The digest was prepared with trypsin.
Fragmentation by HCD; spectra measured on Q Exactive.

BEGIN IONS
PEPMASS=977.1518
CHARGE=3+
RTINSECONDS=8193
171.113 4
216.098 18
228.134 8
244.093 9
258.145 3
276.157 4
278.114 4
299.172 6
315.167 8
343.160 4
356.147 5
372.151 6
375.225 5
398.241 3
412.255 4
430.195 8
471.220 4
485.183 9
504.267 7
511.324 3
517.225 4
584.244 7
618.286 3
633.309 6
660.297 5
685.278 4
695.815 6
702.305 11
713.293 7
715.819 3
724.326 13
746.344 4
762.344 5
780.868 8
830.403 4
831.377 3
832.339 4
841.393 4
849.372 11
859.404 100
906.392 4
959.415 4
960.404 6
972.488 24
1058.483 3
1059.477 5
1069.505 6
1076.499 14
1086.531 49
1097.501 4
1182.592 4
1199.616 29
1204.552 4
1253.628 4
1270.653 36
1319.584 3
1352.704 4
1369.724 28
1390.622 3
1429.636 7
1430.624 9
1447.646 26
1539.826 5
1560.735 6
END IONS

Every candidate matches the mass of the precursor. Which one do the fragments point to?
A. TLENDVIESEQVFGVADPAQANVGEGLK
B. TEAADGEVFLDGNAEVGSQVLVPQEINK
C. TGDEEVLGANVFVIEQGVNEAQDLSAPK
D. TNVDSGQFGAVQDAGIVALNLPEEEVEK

Choice D (TNVDSGQFGAVQDAGIVALNLPEEEVEK). Compare the matched b and y ions: 0 for A, 3 for B, 2 for C and 25 for D.

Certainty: near certain, 99%
Peaks accounted for:
internal AV: 171.11
b2: 216.10
internal VQ: 228.13
internal QD: 244.09
y2-H2O: 258.15
y2: 276.16
internal AVQ: 299.17
b3: 315.17
internal VQD: 343.16
internal PEE: 356.15
internal QDAG: 372.15
y3: 375.23
internal VALN: 398.24
internal ALNL: 412.26
b4: 430.20
y4: 504.27
b5: 517.23
y5: 633.31
b7-NH3: 685.28
b7: 702.31
y6: 762.34
y7-H2O: 841.39
b8: 849.37
y7: 859.40
b9: 906.39
b10-H2O: 959.42
b10-NH3: 960.40
y8: 972.49
b11-H2O: 1058.48
b11-NH3: 1059.48
y9-NH3: 1069.51
b11: 1076.50
y9: 1086.53
y10-NH3: 1182.59
y10: 1199.62
b12: 1204.55
y11-NH3: 1253.63
y11: 1270.65
b13: 1319.58
y12-NH3: 1352.70
y12: 1369.72
b14: 1390.62
b15-H2O: 1429.64
b15-NH3: 1430.62
b15: 1447.65
y14: 1539.83
b16: 1560.74